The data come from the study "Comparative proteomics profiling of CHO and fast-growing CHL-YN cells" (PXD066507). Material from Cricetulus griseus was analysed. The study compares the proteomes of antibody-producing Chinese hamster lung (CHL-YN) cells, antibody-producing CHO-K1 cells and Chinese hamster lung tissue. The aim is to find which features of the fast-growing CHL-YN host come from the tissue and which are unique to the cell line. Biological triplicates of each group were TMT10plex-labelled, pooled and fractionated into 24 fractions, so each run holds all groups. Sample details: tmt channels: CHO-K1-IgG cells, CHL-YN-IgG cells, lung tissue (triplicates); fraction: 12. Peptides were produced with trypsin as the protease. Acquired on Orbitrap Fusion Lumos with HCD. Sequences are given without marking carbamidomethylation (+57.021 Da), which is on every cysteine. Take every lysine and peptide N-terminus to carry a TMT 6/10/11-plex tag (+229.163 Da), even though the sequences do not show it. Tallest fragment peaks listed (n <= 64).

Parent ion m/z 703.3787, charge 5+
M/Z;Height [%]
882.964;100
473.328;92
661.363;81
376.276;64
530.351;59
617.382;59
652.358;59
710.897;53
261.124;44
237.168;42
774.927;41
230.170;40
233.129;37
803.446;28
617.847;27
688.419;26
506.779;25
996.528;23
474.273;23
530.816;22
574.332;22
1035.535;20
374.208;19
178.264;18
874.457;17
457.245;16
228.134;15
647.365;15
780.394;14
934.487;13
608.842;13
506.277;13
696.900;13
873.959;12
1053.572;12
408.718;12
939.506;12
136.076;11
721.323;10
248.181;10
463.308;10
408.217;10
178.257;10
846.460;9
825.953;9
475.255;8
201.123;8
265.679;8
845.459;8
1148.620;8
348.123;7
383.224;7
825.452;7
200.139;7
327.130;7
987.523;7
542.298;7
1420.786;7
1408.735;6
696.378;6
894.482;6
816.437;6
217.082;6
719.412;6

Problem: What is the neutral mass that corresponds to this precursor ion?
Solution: It comes to 3511.857 Da, via (m/z − 1.00728) × 5.

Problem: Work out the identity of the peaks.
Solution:
376.276 y1
473.328 y2
237.168 y2++
530.351 y3
265.679 y3++
617.382 y4
688.419 y5
803.446 y6
934.487 y7
1035.535 y8
1148.620 y9
1408.735 y11
474.273 b4++
530.816 b5++
574.332 b6++
617.847 b7++
661.363 b8++
1420.786 b9
710.897 b9++
774.927 b10++
825.452 b11++
882.964 b12++
939.506 b13++
996.528 b14++
608.842 b7-H2O++
652.358 b8-H2O++
873.959 b12-H2O++
874.457 b12-NH3++
987.523 b14-H2O++
200.139 int VQ-CO
201.123 int LS
217.082 int TD
228.134 int VQ
233.129 int PY-CO
261.124 int PY
348.123 int TMD
374.208 int LPY
475.255 int PYLT
721.323 int PYLTMD
136.076 Y immonium
230.170 cleaved tag
825.953 b11++ iso1

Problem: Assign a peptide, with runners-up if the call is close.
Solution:
1) AKCELSSSVQTDINLPYLTMDASGPK (secure, 99%)